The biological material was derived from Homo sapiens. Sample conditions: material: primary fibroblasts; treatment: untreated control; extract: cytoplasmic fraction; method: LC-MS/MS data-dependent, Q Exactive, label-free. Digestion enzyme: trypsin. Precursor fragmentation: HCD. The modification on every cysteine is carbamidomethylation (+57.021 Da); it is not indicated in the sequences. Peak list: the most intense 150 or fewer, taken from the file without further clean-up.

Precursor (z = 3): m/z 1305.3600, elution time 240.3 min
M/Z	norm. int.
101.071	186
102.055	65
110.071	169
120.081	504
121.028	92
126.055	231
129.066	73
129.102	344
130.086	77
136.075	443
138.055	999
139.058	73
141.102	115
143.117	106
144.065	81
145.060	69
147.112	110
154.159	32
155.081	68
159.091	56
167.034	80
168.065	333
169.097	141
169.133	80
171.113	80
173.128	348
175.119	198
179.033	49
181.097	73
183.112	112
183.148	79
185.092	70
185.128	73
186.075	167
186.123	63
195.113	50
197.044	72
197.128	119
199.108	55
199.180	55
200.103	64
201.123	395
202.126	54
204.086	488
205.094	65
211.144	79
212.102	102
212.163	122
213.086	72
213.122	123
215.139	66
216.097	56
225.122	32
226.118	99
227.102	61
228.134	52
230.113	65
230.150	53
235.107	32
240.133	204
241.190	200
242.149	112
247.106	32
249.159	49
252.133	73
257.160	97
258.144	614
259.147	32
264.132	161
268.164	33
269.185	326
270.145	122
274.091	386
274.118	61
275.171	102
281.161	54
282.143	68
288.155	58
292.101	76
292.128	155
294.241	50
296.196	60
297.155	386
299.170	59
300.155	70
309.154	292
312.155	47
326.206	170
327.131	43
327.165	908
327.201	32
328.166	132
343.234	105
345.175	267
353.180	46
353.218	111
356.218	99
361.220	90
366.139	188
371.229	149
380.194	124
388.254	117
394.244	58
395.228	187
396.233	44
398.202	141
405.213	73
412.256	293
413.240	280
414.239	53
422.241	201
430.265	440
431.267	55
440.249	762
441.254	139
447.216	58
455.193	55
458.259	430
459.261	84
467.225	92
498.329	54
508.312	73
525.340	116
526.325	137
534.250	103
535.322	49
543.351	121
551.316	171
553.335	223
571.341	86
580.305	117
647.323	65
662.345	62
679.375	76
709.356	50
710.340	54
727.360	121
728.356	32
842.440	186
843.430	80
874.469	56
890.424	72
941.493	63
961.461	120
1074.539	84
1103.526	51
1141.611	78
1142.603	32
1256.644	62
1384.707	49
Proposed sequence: SLSGLLPAQTSLEYALLDAVTQQEKDSLVYQYLQK as its M+1 isotope
How sure: 90%
Not ruled out: n/a
PTMs: none; Calculated monoisotopic mass: 3912.0408 Da; Explained intensity: 42%; Backbone bonds with an ion: 13 of 34; Organism: Homo sapiens; Stretches of unproven order: S1-L2, P7-K25, S27-V29
Interpreted peaks:
101.07: imm(Q)
102.06: imm(E)
129.10: y1-H2O
130.09: y1-NH3
136.08: imm(Y)
147.11: y1
173.13: a2
183.11: b2-H2O
201.12: b2
202.13: b2 iso1
257.16: y2-H2O
258.14: y2-NH3
259.15: y2-NH3 iso1
270.15: b3-H2O
275.17: y2
288.16: b3
297.16: internal-PAQ
300.16: internal-LDA
327.17: b4-H2O
328.17: b4-H2O iso1
345.18: b4
371.23: y3-NH3
388.25: y3
398.20: internal-PAQT
405.21: internal-QYL
413.24: internal-ALLD
430.27: a5
431.27: a5 iso1
440.25: b5-H2O
441.25: b5-H2O iso1
455.19: internal-YQY
458.26: b5
459.26: b5 iso1
543.35: a6
551.32: y4
553.34: b6-H2O
571.34: b6
662.35: y5-NH3
679.38: y5
842.44: y6
1141.61: y9
1256.64: y10